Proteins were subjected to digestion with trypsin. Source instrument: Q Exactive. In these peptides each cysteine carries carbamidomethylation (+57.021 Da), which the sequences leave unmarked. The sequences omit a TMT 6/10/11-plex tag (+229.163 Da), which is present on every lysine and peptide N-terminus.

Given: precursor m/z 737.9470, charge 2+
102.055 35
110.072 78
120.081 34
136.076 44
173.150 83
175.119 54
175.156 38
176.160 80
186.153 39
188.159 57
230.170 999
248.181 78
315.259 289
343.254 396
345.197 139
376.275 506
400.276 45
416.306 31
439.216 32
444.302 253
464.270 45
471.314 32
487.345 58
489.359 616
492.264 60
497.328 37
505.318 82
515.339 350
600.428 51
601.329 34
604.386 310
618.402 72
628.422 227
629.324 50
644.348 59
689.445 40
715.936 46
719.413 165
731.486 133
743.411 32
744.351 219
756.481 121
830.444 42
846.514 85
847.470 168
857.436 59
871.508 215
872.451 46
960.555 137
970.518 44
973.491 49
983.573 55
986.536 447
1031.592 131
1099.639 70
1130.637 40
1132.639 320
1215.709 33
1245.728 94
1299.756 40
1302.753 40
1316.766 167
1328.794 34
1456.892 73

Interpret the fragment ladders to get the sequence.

For precursor m/z 737.9470 and charge 2+: neutral mass 1473.879 Da.

The y ions, taken from the C-terminus, build up from water plus a proton (19.018):
y1 376.275: +357.257 = K(+229.16)
y2 489.359: +113.084 = L/I
y3 604.386: +115.027 = D
y4 719.413: +115.027 = D
y5 847.470: +128.057 = Q
y6 960.555: +113.085 = L/I
y7 1031.592: +71.037 = A
y8 1132.639: +101.047 = T
End of the y ladder to MH+: 342.25 = L/I with the terminal +229.16

The b series goes from the N-terminus, and its starting value is a proton (1.007):
b1 343.254: +342.247 = L/I with the terminal +229.16
b2 444.302: +101.048 = T
b3 515.339: +71.037 = A
b4 628.422: +113.083 = L/I
b5 756.481: +128.059 = Q
b6 871.508: +115.027 = D
b7 986.536: +115.028 = D
Delta (MH+ - H2O - last b): 470.34 = possibly K(+229.16) + L/I

Sequence matched: ITALQDDIK (theoretical mass 1473.881 Da). The masses do not tell L from I, so that choice is not read from the ladders.

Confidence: 99%
What each peak is: 230.170 [cleaved tag]; 489.359 [y2+]; 376.275 [y1+]; 986.536 [b7+]; 343.254 [b1+]; 515.339 [b3+]; 1132.639 [y8+]; 604.386 [y3+]; 315.259 [a1+]; 444.302 [b2+]; 628.422 [b4+]; 871.508 [b6+]; 847.470 [y5+]; 719.413 [y4+]; 960.555 [y6+]; 1031.592 [y7+]; 756.481 [b5+]; 487.345 [a3+]; 600.428 [a4+]; 830.444 [y5-NH3+]; 497.328 [b3-H2O+]; 416.306 [a2+]